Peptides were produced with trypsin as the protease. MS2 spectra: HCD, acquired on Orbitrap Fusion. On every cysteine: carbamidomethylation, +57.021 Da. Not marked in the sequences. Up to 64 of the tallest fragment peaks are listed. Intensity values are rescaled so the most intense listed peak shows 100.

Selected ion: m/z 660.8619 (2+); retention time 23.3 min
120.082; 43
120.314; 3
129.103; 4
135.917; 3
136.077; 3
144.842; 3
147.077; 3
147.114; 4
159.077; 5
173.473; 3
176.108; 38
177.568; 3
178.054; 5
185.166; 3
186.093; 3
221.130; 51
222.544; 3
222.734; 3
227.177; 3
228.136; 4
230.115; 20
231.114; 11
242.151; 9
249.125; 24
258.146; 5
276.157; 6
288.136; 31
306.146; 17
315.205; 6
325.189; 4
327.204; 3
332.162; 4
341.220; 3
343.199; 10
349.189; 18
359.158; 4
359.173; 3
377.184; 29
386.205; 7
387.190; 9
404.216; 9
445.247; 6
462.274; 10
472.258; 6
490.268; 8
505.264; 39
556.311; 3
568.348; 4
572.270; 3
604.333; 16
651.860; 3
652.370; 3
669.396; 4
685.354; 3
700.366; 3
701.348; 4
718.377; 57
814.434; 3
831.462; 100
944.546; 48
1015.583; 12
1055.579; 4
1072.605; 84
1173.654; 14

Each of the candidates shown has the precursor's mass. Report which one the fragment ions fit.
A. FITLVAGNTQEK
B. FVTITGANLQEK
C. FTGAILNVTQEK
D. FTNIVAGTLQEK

C, i.e. FTGAILNVTQEK. Matched b and y ions per candidate: 5 for A, 4 for B, 15 for C and 6 for D.

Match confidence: 99%
Marked peaks: y7+ 831.462, y10+ 1072.605, y6+ 718.377, a2+ 221.130, y8+ 944.546, imm(F) 120.082, y4+ 505.264, b3-H2O+ 288.136, b4+ 377.184, b2+ 249.125, int(TQ) 230.115, a4+ 349.189, b3+ 306.146, y5+ 604.333, y11+ 1173.654, y9+ 1015.583, b2-H2O+ 231.114, a5+ 462.274, int(TGAI) 343.199, y3+ 404.216, int(GAI) 242.151, y3-NH3+ 387.190, b5+ 490.268, y3-H2O+ 386.205, y2+ 276.157, b5-H2O+ 472.258, y2-H2O+ 258.146, int(TG) 159.077, y1+ 147.114, int(TQE) 359.158, y6-NH3+ 701.348, y1-H2O+ 129.103, int(LN) 228.136, y10-NH3+ 1055.579, int(LNV) 327.204, b4-H2O+ 359.173, b7-NH3+ 700.366, y7-NH3+ 814.434, int(IL) 227.177, int(ILN) 341.220, precursor-H2O++ 651.860